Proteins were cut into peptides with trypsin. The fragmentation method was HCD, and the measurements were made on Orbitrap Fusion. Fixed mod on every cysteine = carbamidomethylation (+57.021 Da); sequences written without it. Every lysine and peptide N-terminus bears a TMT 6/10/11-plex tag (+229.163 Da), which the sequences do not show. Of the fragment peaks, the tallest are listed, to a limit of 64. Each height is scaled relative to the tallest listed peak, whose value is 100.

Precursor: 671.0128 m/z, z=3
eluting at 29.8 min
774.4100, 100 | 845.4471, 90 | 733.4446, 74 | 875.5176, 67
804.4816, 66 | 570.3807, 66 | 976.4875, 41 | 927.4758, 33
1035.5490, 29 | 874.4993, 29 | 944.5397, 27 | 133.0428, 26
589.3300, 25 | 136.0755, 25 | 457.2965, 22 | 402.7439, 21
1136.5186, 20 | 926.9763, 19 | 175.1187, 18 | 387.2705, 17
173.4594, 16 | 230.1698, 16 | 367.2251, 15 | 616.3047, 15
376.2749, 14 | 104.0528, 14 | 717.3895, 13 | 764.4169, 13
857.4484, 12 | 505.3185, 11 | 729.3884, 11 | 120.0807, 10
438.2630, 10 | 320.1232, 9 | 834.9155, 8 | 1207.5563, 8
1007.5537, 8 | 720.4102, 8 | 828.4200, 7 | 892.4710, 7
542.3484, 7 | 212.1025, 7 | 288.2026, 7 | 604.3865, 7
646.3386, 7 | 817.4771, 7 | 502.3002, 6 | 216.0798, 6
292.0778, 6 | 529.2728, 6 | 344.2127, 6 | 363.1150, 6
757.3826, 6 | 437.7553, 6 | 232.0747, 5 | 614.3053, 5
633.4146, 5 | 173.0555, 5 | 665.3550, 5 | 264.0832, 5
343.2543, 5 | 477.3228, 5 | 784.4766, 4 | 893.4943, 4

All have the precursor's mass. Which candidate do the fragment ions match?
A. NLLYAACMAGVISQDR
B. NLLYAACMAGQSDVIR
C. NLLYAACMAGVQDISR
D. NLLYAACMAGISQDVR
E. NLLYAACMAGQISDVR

B; NLLYAACMAGQSDVIR. Matches among the b and y ions: 14 for A, 18 for B, 14 for C, 14 for D and 15 for E.

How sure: very high
Fragment annotation: y(7)+ 774.4100, y(8)+ 845.4471, b(4)+ 733.4446, b(6)+ 875.5176, b(5)+ 804.4816, b(3)+ 570.3807, y(9)+ 976.4875, b(7)+ 1035.5490, imm(C(cam)) 133.0428, y(5)+ 589.3300, imm(Y) 136.0755, b(2)+ 457.2965, y(10)+ 1136.5186, y(1)+ 175.1187, y(3)+ 387.2705, tag ion 230.1698, imm(M) 104.0528, y(6)+ 717.3895, y(11)+ 1207.5563, a(7)+ 1007.5537, y(8)-NH3+ 828.4200, y(2)+ 288.2026, y(4)+ 502.3002, internal CM 292.0778, b(1)+ 344.2127, internal ACM 363.1150, y(7)-NH3+ 757.3826, internal AC 232.0747, internal CM-CO 264.0832
Probable co-eluting peptide: IQAQFGPLAQLSPQER, charge 3, m/z 671.38; its peaks: y(4)+ 529.2728, b(3)+ 542.3484, y(5)+ 616.3047, y(6)+ 729.3884, b(5)+ 817.4771, y(7)+ 857.4484, b(6)+ 874.4993